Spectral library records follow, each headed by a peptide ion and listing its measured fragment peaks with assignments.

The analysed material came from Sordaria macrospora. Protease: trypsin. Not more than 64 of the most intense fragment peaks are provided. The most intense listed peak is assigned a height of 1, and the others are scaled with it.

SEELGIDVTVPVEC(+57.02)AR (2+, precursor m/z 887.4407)
- 126.053 = 0.024
- 129.102 = 0.020
- 138.055 = 0.025
- 175.119 = 0.044 y1
- 189.087 = 0.046 a2
- 199.072 = 0.028 b2-H2O
- 204.087 = 0.039
- 215.138 = 0.013 EL-CO internal
- 217.081 = 0.204 b2
- 225.124 = 0.015 EL-H2O internal
- 230.076 = 0.014
- 243.133 = 0.025 EL internal
- 244.165 = 0.021
- 259.092 = 0.027 EE internal
- 286.140 = 0.037 GID internal
- 300.155 = 0.028 ELG internal
- 328.112 = 0.034 b3-H2O
- 346.125 = 0.292 b3
- 351.166 = 0.013
- 367.234 = 0.036
- 369.177 = 0.034
- 384.187 = 0.050
- 387.186 = 0.014
- 399.227 = 0.042 LGID internal
- 403.145 = 0.022
- 406.188 = 0.052 y3
- 414.185 = 0.020
- 426.197 = 0.017
- 431.212 = 0.015 a4
- 441.198 = 0.035 b4-H2O
- 459.209 = 0.048 b4
- 488.234 = 0.021 a5
- 498.217 = 0.106 b5-H2O
- 510.255 = 0.013
- 516.229 = 0.122 b5
- 527.275 = 0.016
- 535.228 = 0.026 y4
- 583.298 = 0.032
- 599.305 = 0.054
- 601.317 = 0.038 a6
- 611.301 = 0.046 b6-H2O
- 629.315 = 0.068 b6
- 670.340 = 0.013
- 698.329 = 0.015
- 710.365 = 0.013
- 714.318 = 0.051 y6-NH3
- 726.332 = 0.015 b7-H2O
- 730.320 = 0.032
- 731.349 = 1.000 y6
- 744.336 = 0.035 b7
- 830.417 = 0.242 y7
- 831.408 = 0.016
- 843.407 = 0.028 b8
- 926.442 = 0.049 b9-H2O
- 931.466 = 0.708 y8
- 1030.535 = 0.329 y9
- 1031.514 = 0.014
- 1128.525 = 0.016 y10-NH3
- 1145.563 = 0.859 y10
- 1237.590 = 0.020
- 1258.653 = 0.177 y11
- 1315.667 = 0.485 y12
- 1316.650 = 0.031
- 1428.744 = 0.081 y13
Chance of being right: 99%

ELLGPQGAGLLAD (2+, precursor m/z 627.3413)
- 120.081 = 0.109
- 129.102 = 0.088
- 134.045 = 0.348 y1
- 136.076 = 0.064
- 157.134 = 0.122
- 167.081 = 0.080
- 169.133 = 0.098
- 171.113 = 0.090
- 175.086 = 0.087
- 175.119 = 0.043
- 185.128 = 0.252
- 187.108 = 0.070
- 197.128 = 0.142
- 199.108 = 0.142
- 201.123 = 0.044
- 205.082 = 0.653 y2
- 215.102 = 0.038
- 215.139 = 0.174 a2
- 217.081 = 0.037
- 243.133 = 0.169 b2
- 283.141 = 0.116 GPQ internal
- 296.125 = 0.121
- 299.172 = 0.043 GAGL internal
- 314.135 = 0.418
- 318.166 = 0.049 y3
- 330.128 = 0.087
- 354.177 = 0.040 PQGA internal
- 383.154 = 0.097
- 385.207 = 0.092
- 390.208 = 0.154
- 395.189 = 0.041
- 411.199 = 0.051 PQGAG internal
- 413.202 = 0.267
- 431.175 = 0.050
- 451.230 = 0.126
- 464.211 = 0.107
- 468.219 = 0.098
- 482.224 = 0.096
- 489.281 = 0.081
- 507.259 = 0.037
- 510.219 = 0.137
- 524.280 = 0.052 PQGAGL internal
- 528.229 = 1.000
- 563.288 = 0.070
- 581.299 = 0.090
- 599.306 = 0.142
- 609.283 = 0.040
- 620.340 = 0.049 b6-H2O
- 637.366 = 0.039
- 676.381 = 0.052
- 677.359 = 0.119 b7-H2O
- 688.370 = 0.083
- 694.388 = 0.161
- 748.391 = 0.119 b8-H2O
- 766.402 = 0.051 b8
- 805.415 = 0.246 b9-H2O
- 823.432 = 0.541 b9
- 908.517 = 0.089 a10
- 918.497 = 0.168 b10-H2O
- 919.480 = 0.051 b10-NH3
- 936.514 = 0.419 b10
- 1031.580 = 0.038 b11-H2O
- 1049.591 = 0.041 b11
- 1067.560 = 0.037
Chance of being right: 99%

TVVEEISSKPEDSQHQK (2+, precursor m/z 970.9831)
- 173.129 = 0.175 a2
- 201.123 = 0.336 b2
- 229.118 = 0.084 VE internal
- 257.162 = 0.066 y2-H2O
- 258.145 = 0.076 y2-NH3
- 259.094 = 0.041 EE internal
- 266.125 = 0.048 QH internal
- 275.172 = 0.074 y2
- 300.192 = 0.108 b3
- 301.838 = 0.029
- 358.160 = 0.156 VEE internal
- 372.176 = 0.031 EEI internal
- 412.231 = 0.158 y3
- 429.235 = 0.118 b4
- 441.197 = 0.027
- 459.208 = 0.055 EEIS internal
- 471.245 = 0.034 VEEI internal
- 530.280 = 0.047 a5
- 540.271 = 0.182 b5-H2O
- 558.276 = 0.341 b5
- 627.316 = 0.322 y5
- 653.353 = 0.115 b6-H2O
- 671.357 = 0.122 b6
- 692.852 = 0.025
- 694.282 = 0.031 PEDSQH internal
- 714.327 = 0.037
- 740.380 = 0.022 b7-H2O
- 742.349 = 0.057 y6
- 743.340 = 0.024
- 757.368 = 0.029
- 758.390 = 0.050 b7
- 812.883 = 0.023 y14-NH3^2+
- 820.399 = 0.031
- 821.886 = 0.067
- 822.340 = 0.105
- 834.405 = 0.033
- 842.920 = 0.052
- 871.421 = 0.196
- 884.430 = 0.022
- 898.422 = 0.109
- 907.435 = 0.028
- 939.453 = 0.034
- 950.429 = 0.037 y8-H2O
- 951.422 = 0.083 y8-NH3
- 953.466 = 0.032
- 962.481 = 0.200 prec-NH3^2+
- 962.964 = 0.085
- 968.445 = 1.000 y8
- 1096.538 = 0.190 y9
- 1125.507 = 0.025
- 1183.569 = 0.252 y10
- 1253.586 = 0.050 y11-NH3
- 1270.597 = 0.528 y11
- 1314.626 = 0.092 b12
- 1315.643 = 0.146
- 1366.668 = 0.034 y12-NH3
- 1383.685 = 0.155 y12
- 1461.134 = 0.021
- 1512.724 = 0.092 y13
- 1530.737 = 0.131
- 1642.775 = 0.159
- 1649.790 = 0.024
- 1667.788 = 0.168
- 1741.840 = 0.037
Chance of being right: 99%

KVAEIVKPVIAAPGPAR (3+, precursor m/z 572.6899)
- 120.078 = 0.135
- 129.102 = 0.739
- 136.075 = 0.048
- 147.113 = 0.020
- 155.118 = 0.033
- 157.134 = 0.025 IA-CO internal
- 169.133 = 0.186 PV-CO internal
- 171.113 = 0.029 VA internal
- 175.087 = 0.118
- 175.118 = 0.095 y1
- 183.149 = 0.095
- 185.128 = 0.043 IA internal
- 185.165 = 0.026 IV-CO internal
- 187.087 = 0.025
- 197.128 = 0.165 PV internal
- 201.087 = 0.048 AE internal
- 211.144 = 0.028 b2-NH3
- 213.160 = 0.027 IV internal
- 215.137 = 0.027
- 228.170 = 0.093 b2
- 300.155 = 0.053 VAE internal
- 306.160 = 0.090
- 310.213 = 0.055 PVI internal
- 314.169 = 0.171 AEI internal
- 317.176 = 0.045
- 325.222 = 0.030 VKP internal
- 334.155 = 0.072
- 370.124 = 0.021
- 381.248 = 0.042 PVIA internal
- 385.245 = 0.046
- 392.314 = 0.068
- 400.225 = 0.070 y4
- 413.239 = 0.140 VAEI internal
- 438.309 = 0.021 IVKP internal
- 480.257 = 0.073 y5-NH3
- 497.283 = 1.000 y5
- 513.335 = 0.041 a5
- 525.857 = 0.040
- 533.257 = 0.038
- 541.335 = 0.115 b5
- 564.284 = 0.058
- 568.318 = 0.282 y6
- 580.382 = 0.029
- 587.277 = 0.033
- 600.308 = 0.056
- 612.401 = 0.056
- 639.356 = 0.482 y7
- 641.399 = 0.064
- 646.339 = 0.048
- 697.359 = 0.448
- 745.450 = 0.088
- 752.439 = 0.394 y8
- 768.495 = 0.078 b7
- 794.977 = 0.046
- 811.402 = 0.276
- 839.536 = 0.067
- 851.505 = 0.101 y9
- 882.584 = 0.024
- 888.466 = 0.034
- 936.621 = 0.033
- 948.561 = 0.709 y10
- 965.611 = 0.036
- 1076.644 = 0.089 y11
- 1077.667 = 0.108
Chance of being right: 99%